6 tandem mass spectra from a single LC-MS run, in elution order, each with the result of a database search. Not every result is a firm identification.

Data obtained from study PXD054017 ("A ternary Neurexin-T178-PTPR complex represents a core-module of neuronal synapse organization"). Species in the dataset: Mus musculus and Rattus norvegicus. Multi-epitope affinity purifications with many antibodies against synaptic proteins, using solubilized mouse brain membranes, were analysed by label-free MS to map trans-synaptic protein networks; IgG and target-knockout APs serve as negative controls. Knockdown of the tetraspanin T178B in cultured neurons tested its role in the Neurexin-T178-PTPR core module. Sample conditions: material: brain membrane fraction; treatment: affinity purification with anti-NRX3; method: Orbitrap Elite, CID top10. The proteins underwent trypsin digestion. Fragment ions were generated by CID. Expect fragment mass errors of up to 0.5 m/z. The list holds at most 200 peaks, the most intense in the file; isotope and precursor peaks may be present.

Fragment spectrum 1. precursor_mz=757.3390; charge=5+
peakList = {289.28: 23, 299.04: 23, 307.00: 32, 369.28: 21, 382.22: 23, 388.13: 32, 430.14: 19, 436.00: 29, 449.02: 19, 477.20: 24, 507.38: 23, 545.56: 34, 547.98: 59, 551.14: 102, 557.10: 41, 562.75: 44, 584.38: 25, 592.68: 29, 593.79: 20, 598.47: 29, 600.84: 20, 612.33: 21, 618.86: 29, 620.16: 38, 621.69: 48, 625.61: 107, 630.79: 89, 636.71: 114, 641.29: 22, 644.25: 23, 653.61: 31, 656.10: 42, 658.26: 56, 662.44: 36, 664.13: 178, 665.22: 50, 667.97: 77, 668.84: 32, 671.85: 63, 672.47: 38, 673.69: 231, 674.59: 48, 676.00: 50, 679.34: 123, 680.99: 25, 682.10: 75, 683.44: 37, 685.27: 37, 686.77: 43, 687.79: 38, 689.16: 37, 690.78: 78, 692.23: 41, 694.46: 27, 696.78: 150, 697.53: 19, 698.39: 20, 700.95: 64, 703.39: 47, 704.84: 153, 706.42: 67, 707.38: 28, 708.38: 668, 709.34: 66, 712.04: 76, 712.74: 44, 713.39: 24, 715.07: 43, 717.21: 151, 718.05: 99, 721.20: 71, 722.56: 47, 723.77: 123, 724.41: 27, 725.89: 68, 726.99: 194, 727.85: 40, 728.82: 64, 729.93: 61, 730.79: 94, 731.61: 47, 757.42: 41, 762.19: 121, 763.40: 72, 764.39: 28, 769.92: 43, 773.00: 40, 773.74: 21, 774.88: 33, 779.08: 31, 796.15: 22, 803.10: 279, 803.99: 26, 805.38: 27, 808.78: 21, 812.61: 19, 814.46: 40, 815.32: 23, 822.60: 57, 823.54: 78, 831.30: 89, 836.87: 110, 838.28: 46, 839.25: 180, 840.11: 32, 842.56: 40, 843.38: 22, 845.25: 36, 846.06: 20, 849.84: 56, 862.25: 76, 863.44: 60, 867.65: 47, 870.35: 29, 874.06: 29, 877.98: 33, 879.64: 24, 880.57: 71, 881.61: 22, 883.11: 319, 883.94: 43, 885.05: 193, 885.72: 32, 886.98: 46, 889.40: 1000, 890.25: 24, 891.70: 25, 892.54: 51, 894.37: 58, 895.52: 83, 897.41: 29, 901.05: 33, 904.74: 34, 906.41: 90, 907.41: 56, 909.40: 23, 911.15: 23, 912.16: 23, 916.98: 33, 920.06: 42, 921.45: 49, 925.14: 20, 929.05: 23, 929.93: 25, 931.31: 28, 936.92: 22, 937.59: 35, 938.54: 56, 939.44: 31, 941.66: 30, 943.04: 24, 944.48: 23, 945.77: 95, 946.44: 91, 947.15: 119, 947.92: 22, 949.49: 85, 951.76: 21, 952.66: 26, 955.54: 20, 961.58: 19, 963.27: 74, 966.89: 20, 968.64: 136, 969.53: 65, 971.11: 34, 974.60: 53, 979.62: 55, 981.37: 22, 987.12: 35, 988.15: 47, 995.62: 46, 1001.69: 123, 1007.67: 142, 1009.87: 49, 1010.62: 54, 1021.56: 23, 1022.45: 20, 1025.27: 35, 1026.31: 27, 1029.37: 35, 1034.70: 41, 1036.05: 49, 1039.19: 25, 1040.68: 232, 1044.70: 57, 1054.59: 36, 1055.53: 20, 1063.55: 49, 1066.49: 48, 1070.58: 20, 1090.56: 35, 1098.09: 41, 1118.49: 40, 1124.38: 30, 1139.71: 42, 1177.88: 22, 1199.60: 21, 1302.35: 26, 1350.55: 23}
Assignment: TQSIYDDKN[Deamidated]HRESNSNQC[Carbamidomethyl]VYAAHNSVVIDEC[Carbamidomethyl]K (outside chance, 30%); else TQSIYDDKNHRESNSN[Deamidated]QC[Carbamidomethyl]VYAAHNSVVIDEC[Carbamidomethyl]K (outside chance, 20%); else TQ[Deamidated]SIYDDKNHRESNSNQC[Carbamidomethyl]VYAAHNSVVIDEC[Carbamidomethyl]K (outside chance, 20%); else TQSIYDDKNHRESN[Deamidated]SNQC[Carbamidomethyl]VYAAHNSVVIDEC[Carbamidomethyl]K (outside chance, 15%)
Too few site-determining ions to place the modification firmly.
Peak labels (top candidate):
430.14 b4
551.14 y4
664.13 y5
665.22 y5 13C
673.69 b17+++
708.38 b6
709.34 b6 13C
726.99 b18+++
883.11 y15++
906.41 y23+++
945.77 b16++ or b24+++
947.15 y16++
949.49 y8
1007.67 b26+++
1040.68 b27+++
1063.55 y9
1066.49 b9

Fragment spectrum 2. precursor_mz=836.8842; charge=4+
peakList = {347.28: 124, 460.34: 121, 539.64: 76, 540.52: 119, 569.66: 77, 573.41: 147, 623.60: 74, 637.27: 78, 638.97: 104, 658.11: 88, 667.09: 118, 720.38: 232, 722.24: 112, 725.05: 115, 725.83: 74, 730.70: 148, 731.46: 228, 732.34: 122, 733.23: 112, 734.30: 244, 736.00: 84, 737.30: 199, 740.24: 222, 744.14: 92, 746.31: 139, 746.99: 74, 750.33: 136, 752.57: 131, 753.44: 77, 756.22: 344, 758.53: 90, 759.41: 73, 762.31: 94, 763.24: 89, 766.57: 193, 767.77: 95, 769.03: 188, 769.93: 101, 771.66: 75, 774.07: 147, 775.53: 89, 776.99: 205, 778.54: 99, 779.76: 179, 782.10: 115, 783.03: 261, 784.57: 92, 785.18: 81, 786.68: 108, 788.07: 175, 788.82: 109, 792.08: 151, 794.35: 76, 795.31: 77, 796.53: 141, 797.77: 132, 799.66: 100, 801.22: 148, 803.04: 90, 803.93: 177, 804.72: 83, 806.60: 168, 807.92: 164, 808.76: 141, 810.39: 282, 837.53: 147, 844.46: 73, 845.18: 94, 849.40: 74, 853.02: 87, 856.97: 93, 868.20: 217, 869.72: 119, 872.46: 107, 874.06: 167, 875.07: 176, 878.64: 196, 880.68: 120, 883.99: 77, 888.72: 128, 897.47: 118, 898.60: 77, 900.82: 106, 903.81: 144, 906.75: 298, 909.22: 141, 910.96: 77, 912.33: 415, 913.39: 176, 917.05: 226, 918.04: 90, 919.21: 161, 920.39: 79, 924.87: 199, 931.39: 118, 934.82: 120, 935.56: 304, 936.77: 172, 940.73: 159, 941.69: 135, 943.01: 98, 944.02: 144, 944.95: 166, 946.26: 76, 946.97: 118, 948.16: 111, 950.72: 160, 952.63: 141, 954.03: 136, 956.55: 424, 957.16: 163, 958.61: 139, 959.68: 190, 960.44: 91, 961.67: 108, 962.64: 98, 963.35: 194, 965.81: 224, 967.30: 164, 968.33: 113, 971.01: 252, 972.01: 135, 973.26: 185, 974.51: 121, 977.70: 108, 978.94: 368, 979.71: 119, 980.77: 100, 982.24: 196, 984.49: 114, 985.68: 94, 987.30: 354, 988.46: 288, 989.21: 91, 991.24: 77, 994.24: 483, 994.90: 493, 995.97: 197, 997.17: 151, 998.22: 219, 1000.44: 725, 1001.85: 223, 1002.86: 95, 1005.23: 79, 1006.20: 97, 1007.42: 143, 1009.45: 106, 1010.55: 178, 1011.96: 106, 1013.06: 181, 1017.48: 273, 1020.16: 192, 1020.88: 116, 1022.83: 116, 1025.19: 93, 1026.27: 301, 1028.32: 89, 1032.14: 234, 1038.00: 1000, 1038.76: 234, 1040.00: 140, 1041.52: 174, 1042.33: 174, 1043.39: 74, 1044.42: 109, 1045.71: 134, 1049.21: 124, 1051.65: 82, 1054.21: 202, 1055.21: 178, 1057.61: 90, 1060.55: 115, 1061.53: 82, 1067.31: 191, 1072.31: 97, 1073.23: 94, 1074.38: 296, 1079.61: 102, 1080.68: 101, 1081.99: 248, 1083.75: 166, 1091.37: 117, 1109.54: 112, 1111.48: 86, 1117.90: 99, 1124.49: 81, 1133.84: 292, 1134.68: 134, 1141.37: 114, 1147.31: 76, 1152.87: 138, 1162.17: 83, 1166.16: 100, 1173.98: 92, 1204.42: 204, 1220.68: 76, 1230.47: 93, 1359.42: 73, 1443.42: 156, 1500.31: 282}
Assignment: ESESC[Carbamidomethyl]DC[Carbamidomethyl]LQGFQLTHSLGGGTGSGM[Oxidation]GTLLISK picked at isotope +1 (outside chance, 30%)
Peak labels:
347.28 y3
460.34 y4
573.41 y5
731.46 y7
732.34 y7 13C
845.18 y18++
868.20 b7
878.64 y8
935.56 y9
1000.44 y29+++
1054.21 b19++
1079.61 y11
1220.68 y13-NH3

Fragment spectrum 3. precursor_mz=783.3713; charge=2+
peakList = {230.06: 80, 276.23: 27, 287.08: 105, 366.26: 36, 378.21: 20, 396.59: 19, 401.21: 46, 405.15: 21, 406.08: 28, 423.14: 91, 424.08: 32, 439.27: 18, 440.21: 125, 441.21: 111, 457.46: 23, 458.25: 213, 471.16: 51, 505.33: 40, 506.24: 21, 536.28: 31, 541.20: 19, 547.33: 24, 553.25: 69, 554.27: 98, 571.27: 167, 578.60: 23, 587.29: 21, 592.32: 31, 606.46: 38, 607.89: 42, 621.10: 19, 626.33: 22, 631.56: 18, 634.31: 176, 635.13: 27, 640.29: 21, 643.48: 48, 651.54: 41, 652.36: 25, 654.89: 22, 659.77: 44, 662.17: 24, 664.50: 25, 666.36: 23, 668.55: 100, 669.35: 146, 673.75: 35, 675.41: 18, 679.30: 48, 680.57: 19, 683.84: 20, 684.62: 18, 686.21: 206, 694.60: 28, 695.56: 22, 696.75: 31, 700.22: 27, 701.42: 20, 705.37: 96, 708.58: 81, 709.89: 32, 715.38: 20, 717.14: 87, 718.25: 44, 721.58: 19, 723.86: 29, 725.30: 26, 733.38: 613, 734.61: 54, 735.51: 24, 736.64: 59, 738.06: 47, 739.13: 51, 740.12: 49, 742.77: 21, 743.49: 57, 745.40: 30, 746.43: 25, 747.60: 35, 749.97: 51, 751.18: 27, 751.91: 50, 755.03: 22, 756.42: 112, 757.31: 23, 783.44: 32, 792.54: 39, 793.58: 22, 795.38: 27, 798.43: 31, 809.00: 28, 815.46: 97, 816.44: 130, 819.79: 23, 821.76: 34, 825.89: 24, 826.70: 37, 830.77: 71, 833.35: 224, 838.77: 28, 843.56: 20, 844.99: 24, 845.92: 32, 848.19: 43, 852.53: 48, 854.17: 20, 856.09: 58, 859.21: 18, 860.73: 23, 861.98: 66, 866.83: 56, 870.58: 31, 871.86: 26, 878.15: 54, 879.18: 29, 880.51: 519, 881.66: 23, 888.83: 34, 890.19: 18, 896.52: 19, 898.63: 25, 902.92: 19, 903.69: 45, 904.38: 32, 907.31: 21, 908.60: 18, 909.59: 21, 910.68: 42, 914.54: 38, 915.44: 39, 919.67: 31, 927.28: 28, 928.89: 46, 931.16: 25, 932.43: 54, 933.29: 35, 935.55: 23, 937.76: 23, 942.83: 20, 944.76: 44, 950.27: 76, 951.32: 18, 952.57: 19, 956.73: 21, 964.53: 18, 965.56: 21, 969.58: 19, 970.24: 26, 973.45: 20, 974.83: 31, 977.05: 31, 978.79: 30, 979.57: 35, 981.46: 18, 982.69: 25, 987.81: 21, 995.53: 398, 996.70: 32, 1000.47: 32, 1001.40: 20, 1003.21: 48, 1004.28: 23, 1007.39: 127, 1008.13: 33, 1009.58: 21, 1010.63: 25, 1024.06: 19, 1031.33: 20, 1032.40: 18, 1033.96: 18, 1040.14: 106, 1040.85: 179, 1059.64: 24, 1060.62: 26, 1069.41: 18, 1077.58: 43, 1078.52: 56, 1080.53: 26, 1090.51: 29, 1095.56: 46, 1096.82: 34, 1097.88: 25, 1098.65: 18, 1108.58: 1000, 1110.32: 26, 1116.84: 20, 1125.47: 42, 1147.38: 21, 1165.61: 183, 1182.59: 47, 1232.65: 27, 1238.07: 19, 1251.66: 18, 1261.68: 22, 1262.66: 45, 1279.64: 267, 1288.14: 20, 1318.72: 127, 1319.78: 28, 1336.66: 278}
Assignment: GYIHYVFDLGNGPN (secure, 99%)
Calculated monoisotopic mass: 1564.7310 Da; Matched intensity: 51%
Peak labels:
230.06 y2
287.08 y3
401.21 y4
440.21 y5-H2O
458.25 y5
553.25 y6-H2O
554.27 y6-NH3
571.27 y6
634.31 b5
635.13 b5 13C
669.35 y7-NH3
686.21 y7
705.37 a6
715.38 b6-H2O
733.38 b6
815.46 y8-H2O
816.44 y8-NH3
833.35 y8
880.51 b7
881.66 b7 13C
915.44 y9-NH3
932.43 y9
933.29 y9 13C
995.53 b8
996.70 b8 13C
1078.52 y10-NH3
1095.56 y10
1108.58 b9
1165.61 b10
1232.65 y11
1262.66 b11-NH3
1279.64 b11
1318.72 b12-H2O
1319.78 b12-H2O 13C
1336.66 b12

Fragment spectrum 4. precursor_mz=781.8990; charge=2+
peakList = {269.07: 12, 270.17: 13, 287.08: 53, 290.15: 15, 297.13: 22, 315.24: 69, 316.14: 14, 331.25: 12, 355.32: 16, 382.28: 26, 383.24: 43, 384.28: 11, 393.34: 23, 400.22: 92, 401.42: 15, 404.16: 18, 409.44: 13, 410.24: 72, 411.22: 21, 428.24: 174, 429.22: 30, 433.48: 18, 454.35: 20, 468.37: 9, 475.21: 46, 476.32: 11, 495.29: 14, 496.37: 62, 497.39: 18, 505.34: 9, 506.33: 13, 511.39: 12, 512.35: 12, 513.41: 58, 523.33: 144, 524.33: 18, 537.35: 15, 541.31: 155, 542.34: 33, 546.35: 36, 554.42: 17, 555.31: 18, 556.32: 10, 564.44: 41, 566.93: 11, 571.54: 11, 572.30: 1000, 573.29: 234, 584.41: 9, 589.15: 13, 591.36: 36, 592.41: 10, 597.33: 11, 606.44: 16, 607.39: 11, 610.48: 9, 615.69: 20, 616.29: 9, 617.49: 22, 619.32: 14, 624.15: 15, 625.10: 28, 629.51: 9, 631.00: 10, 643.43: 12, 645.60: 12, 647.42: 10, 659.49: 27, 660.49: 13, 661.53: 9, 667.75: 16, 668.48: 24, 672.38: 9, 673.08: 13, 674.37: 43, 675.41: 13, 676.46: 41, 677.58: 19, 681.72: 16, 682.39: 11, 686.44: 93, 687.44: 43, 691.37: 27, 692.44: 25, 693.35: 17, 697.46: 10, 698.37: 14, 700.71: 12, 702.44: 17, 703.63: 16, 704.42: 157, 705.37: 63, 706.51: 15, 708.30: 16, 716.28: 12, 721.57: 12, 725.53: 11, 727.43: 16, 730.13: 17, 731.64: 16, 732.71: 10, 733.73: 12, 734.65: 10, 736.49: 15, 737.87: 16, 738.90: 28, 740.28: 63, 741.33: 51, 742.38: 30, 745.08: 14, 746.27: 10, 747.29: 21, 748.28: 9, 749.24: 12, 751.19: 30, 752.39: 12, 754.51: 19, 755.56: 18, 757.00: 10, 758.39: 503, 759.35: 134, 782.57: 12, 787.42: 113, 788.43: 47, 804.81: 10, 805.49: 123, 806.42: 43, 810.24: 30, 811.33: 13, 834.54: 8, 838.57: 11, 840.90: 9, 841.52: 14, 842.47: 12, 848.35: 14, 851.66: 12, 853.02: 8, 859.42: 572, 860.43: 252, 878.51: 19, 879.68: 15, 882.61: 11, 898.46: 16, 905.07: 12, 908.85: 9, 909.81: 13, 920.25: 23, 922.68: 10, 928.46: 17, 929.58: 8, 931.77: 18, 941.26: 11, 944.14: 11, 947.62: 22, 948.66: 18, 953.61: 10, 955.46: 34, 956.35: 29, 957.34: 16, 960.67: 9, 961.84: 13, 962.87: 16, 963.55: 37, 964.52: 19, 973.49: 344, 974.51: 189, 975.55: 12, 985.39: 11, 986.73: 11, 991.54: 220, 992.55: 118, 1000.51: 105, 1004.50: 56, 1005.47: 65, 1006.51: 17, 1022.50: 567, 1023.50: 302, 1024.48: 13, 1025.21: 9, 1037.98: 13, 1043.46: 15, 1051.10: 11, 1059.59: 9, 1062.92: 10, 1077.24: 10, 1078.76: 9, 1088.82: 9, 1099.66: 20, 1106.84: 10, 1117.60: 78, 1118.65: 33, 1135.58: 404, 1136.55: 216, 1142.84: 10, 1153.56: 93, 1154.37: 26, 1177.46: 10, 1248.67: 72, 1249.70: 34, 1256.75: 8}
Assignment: SGGLILYTWPANDR (secure, 99%)
Calculated monoisotopic mass: 1561.7889 Da; Matched intensity: 73%
Peak labels:
297.13 b4-H2O
315.24 b4
400.22 a5
410.24 b5-H2O
428.24 b5
429.22 b5 13C
475.21 y4
476.32 y4 13C
513.41 a6
523.33 b6-H2O
524.33 b6-H2O 13C
541.31 b6
542.34 b6 13C
572.30 y5
573.29 y5 13C
676.46 a7
686.44 b7-H2O
687.44 b7-H2O 13C
704.42 b7
705.37 b7 13C
740.28 y6-H2O
758.39 y6
759.35 y6 13C
787.42 b8-H2O
788.43 b8-H2O 13C
805.49 b8
806.42 b8 13C
859.42 y7
860.43 y7 13C
963.55 a9
973.49 b9-H2O
974.51 b9-H2O 13C
991.54 b9
992.55 b9 13C
1004.50 y8-H2O
1005.47 y8-NH3
1006.51 y8-NH3 13C
1022.50 y8
1023.50 y8 13C
1117.60 y9-H2O
1118.65 y9-H2O 13C
1135.58 y9
1136.55 y9 13C
1248.67 y10
1249.70 y10 13C

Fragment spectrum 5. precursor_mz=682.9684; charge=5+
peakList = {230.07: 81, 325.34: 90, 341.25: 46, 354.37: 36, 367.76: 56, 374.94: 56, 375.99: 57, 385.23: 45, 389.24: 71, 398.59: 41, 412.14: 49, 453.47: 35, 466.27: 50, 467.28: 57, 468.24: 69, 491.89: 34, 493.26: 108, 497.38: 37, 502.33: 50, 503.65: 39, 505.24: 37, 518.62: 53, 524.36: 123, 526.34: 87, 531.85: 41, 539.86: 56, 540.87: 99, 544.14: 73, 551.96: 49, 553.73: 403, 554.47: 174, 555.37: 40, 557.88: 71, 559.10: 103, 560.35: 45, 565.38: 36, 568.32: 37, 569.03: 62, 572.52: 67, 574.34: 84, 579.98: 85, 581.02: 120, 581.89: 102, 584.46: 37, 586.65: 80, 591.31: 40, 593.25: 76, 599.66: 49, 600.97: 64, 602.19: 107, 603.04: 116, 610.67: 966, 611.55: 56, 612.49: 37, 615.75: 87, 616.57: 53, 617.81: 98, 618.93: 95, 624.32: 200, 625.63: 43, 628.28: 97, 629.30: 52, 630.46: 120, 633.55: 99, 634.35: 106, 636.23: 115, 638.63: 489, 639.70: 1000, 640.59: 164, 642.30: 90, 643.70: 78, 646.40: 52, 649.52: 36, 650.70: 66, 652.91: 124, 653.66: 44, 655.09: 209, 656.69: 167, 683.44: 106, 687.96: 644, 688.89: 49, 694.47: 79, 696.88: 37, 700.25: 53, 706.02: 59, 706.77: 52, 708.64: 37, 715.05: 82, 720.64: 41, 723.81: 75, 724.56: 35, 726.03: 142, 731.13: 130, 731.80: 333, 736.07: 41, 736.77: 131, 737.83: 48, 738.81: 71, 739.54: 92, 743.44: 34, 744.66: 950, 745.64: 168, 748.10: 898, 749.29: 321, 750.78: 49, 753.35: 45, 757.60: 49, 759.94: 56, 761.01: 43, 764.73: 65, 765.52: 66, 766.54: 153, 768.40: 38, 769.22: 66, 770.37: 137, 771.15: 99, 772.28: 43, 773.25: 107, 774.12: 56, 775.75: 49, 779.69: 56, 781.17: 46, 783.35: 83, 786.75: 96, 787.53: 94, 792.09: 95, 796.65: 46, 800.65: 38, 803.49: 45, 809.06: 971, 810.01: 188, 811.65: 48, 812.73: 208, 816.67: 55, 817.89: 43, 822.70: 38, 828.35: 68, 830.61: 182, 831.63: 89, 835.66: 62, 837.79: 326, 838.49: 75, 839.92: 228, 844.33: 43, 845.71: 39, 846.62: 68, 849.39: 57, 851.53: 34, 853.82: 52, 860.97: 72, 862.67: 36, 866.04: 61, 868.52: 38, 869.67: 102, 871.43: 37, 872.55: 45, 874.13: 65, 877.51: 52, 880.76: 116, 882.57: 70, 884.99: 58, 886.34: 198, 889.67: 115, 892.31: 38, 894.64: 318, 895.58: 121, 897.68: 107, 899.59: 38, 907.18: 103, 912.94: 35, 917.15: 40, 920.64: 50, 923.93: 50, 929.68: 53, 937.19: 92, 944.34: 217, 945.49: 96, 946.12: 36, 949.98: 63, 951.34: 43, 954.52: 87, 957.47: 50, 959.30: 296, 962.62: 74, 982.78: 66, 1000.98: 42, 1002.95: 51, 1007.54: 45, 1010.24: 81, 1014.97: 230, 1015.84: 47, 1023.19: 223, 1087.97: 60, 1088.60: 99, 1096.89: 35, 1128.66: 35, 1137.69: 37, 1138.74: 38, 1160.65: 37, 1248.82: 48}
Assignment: IQVRLGEHNIN[Deamidated]VLEGNEQFIDAANIIKHPK (favoured, 65%); else IQVRLGEHN[Deamidated]INVLEGNEQFIDAANIIKHPK (outside chance, 15%); else IQ[Deamidated]VRLGEHNINVLEGNEQFIDAANIIKHPK (outside chance, 10%)
Too few site-determining ions to place the modification firmly.
Protein's organism: Mus musculus
Peak labels (top candidate):
341.25 b3
497.38 b4
524.36 b9++
553.73 y10++
581.02 b10++
610.67 y11++ or b5
638.63 b11++
639.70 b17+++
642.30 y17+++
687.96 b12++
731.80 b19+++
744.66 b13++
748.10 y13++
809.06 b14++
837.79 b15++
869.67 y15++
894.64 b16++
920.64 y8
959.30 b17++
1023.19 b18++
1160.65 b10

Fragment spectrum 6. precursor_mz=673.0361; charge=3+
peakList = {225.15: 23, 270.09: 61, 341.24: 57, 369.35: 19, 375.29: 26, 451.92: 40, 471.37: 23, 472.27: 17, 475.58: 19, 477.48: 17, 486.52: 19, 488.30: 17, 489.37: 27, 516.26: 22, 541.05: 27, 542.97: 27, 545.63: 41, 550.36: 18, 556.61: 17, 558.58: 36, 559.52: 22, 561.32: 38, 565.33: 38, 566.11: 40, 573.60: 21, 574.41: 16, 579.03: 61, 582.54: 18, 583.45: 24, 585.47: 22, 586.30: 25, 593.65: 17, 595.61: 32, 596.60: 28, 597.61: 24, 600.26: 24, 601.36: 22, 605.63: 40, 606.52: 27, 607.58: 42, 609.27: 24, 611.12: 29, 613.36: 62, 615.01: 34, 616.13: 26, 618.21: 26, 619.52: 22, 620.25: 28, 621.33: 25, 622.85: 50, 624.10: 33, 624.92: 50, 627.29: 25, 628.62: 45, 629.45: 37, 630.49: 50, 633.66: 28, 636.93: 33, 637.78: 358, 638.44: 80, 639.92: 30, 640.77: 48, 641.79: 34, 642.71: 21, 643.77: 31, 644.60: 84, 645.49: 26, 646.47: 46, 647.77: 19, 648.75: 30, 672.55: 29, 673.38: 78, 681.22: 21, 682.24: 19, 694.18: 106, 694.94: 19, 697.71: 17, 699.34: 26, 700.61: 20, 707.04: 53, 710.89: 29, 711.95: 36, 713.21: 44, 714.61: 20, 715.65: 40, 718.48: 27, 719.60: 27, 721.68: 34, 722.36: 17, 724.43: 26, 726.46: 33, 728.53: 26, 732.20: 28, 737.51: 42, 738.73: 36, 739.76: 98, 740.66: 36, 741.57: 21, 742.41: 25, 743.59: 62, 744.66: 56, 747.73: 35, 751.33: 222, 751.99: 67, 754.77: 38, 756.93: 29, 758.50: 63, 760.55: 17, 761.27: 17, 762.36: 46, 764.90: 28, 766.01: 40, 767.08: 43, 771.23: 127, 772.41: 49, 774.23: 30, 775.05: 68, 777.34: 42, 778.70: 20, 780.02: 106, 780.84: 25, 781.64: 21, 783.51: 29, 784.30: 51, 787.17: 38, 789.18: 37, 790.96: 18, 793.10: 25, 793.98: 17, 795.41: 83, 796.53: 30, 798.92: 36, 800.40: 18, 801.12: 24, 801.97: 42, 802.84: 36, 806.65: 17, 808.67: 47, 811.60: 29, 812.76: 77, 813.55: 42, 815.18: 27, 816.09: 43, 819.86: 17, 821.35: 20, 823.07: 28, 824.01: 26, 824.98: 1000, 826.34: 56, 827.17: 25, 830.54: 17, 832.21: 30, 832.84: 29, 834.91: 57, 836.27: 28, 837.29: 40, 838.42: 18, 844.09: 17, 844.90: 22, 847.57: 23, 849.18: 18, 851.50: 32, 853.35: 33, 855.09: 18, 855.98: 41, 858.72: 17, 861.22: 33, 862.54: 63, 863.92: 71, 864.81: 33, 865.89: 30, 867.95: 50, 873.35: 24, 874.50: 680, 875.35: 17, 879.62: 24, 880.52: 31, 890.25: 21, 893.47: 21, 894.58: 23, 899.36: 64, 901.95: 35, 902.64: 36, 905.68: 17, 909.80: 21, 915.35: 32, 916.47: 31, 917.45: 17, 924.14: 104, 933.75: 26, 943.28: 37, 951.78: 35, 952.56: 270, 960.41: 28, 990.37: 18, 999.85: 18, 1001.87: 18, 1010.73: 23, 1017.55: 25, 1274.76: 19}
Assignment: IGVVFNIGTVDIS[Formyl]IKEER (probable, 85%)
Calculated monoisotopic mass: 2016.0892 Da; Matched intensity: 33%
Peak labels:
270.09 b3
516.26 b5
561.32 y4
637.78 y11++
694.18 y12++
751.33 y13++
771.23 y6-H2O
824.98 y14++
874.50 y15++
924.14 y16++
952.56 y17++
1017.55 y8